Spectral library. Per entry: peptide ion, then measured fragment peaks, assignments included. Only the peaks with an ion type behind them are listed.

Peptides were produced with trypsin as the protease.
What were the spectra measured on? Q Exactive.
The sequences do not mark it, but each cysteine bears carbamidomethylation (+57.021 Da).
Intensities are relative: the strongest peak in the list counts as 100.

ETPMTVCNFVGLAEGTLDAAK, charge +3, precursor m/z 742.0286
102.055 11 a1
120.081 100 immonium F
129.103 18 y1-H2O
130.087 9 y1-NH3
133.043 9 immonium C(cam)
143.118 15 internal-GL-CO
147.113 18 y1
171.113 13 internal-GL
185.129 4 internal-LA
200.140 14 y2-H2O
201.087 11 internal-AE
201.106 7 internal-PM-CO
203.103 15 a2
213.087 12 b2-H2O
218.151 16 y2
229.101 11 internal-PM
231.098 7 b2
242.151 4 internal-GLA
258.109 9 internal-AEG
275.082 14 internal-CN
289.188 24 y3
310.141 7 b3-H2O
312.138 30 internal-TPM-H2O
330.147 15 internal-TPM
371.193 4 internal-GLAE
404.216 21 y4
422.150 15 internal-CNF
429.218 8 internal-PMTV
517.299 11 y5
542.230 7 b5-H2O
641.298 9 b6-H2O
675.371 44 y7
703.293 14 internal-PMTVCN
786.395 8 y8-H2O
804.415 30 y8
875.450 41 y9
933.392 4 b8
1144.621 5 y12
Confidence: 99%

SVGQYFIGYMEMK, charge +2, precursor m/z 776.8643
101.071 10 immonium Q
102.055 2 immonium E
104.054 10 immonium M
120.081 37 immonium F
129.103 14 y1-H2O
130.086 7 y1-NH3
136.076 27 immonium Y
147.113 9 y1
159.113 100 a2
171.114 2 internal-IG
186.088 35 internal-GQ
187.108 36 b2
193.098 2 internal-GY-CO
221.092 7 internal-GY
233.094 3 internal-ME-CO
233.166 2 internal-FI-CO
244.129 7 b3
260.141 2 y2-H2O
261.090 14 internal-ME
261.158 12 internal-FI
278.154 17 y2
283.144 8 internal-YF-CO
311.138 8 internal-YF
318.182 5 internal-FIG
334.175 7 internal-IGY
349.151 12 internal-GQY
352.133 5 internal-GYM
372.188 6 b4
389.184 10 y3-H2O
407.196 6 y3
481.175 10 internal-GYME
538.236 20 y4
701.300 9 y5
758.320 44 y6
871.409 16 y7
1018.479 13 y8
1366.631 3 y11
Confidence: 99%

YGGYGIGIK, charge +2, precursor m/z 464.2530
129.103 12 y1-H2O
130.087 7 y1-NH3
136.076 100 immonium Y
147.113 13 y1
193.098 7 a2
221.093 7 b2
228.135 3 internal-GIG
260.198 3 y2
278.114 4 b3
317.220 11 y3
335.134 6 internal-GGYG
341.218 3 internal-GIGI
430.306 3 y4
487.326 5 y5
707.408 6 y7
764.433 13 y8
Confidence: 99%

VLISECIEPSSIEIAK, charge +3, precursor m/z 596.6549
102.054 59 immonium E
129.102 73 y1-H2O
130.086 23 y1-NH3
133.043 33 immonium C(cam)
147.113 39 y1
185.165 62 a2
200.139 53 y2-H2O
201.124 16 y2-NH3
213.160 64 b2
218.150 21 y2
254.113 15 internal-PSS-H2O
272.125 7 internal-PSS
312.155 9 internal-ISE-H2O
326.242 13 b3
330.168 8 internal-ISE
331.235 10 y3
377.113 25 internal-SEC
395.266 8 b4-H2O
417.198 8 internal-SSIE
422.740 16 y8 2+
460.275 17 y4
490.198 11 internal-ISEC
660.390 8 y6
747.424 23 y7
844.472 100 y8
Confidence: 99%

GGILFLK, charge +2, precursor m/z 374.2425
115.051 14 b2
120.081 81 immonium F
129.103 64 y1-H2O
130.087 49 y1-NH3
143.118 53 internal-GI-CO
147.113 100 y1
171.115 3 internal-GI
199.181 21 internal-IL-CO
200.139 11 a3
227.175 17 internal-IL
228.135 26 b3
233.166 99 internal-LF-CO
242.186 15 y2-H2O
260.198 79 y2
261.160 81 internal-LF
341.220 3 b4
407.266 57 y3
520.351 84 y4
633.442 4 y5
Confidence: 99%

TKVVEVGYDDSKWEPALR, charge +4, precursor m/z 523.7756
102.056 9 immonium E
136.076 100 immonium Y
141.102 5 internal-PA-CO
159.092 8 immonium W
169.097 7 internal-PA
171.150 6 internal-VV-CO
175.120 26 y1
193.098 39 internal-GY-CO
198.124 5 internal-SK-H2O
199.144 5 internal-VV
201.123 5 internal-VE-CO
212.140 4 b2-H2O
216.135 16 internal-SK
221.093 8 internal-GY
228.650 6 y4 2+
229.119 6 internal-VE
230.151 12 b2
231.061 5 internal-DD
271.177 4 y2-NH3
279.098 5 internal-YD
311.209 6 b3-H2O
328.187 5 internal-VVE
329.219 8 b3
359.241 7 y3
428.287 8 b4
439.266 9 y4-NH3
456.294 86 y4
539.319 4 b5-H2O
557.332 18 b5
567.327 5 y5-H2O
585.337 24 y5
771.415 80 y6
899.508 9 y7
986.543 21 y8
1101.571 6 y9
1436.677 10 y12
Confidence: 99%